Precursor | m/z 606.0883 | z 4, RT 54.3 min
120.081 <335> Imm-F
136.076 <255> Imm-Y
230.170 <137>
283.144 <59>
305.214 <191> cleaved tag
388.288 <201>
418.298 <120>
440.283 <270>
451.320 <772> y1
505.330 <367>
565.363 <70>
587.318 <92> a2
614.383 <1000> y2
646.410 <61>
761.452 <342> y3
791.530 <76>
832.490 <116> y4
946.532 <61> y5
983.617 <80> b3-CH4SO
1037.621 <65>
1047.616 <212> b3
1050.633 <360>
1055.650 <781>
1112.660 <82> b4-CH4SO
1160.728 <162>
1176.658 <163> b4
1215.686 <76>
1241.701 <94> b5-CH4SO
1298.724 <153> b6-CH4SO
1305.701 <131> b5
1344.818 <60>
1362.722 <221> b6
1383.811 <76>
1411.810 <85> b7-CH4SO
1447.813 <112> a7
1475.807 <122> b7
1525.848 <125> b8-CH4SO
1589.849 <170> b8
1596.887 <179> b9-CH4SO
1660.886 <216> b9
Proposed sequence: [TMTpro]-M[Oxidation]YK[TMTpro]EEGLNAFYK[TMTpro] [99%]
Modifications: a TMTpro tag on the N-terminus, oxidation on M1, a TMTpro tag on K3 and a TMTpro tag on K12
Chemical formula: C93[13C]21H176N18[15N]6O30S
Theoretical neutral mass: 2420.3232 Da
Precursor error: +0.4 ppm
Explained intensity: 64%
Cleavages seen: 9 of 11
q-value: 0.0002
Protein's organism: Rattus norvegicus
Order taken from the database: M1-K3

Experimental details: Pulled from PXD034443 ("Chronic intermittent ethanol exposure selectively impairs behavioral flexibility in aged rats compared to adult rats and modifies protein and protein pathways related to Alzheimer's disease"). Biological source: Rattus norvegicus. The sample: material: hippocampus; time: young adult (8 weeks old at start); tmt mix: ethanol gavage and water gavage rats; fraction: 10. The peptides result from digestion with trypsin. MS/MS acquired on Q Exactive HF.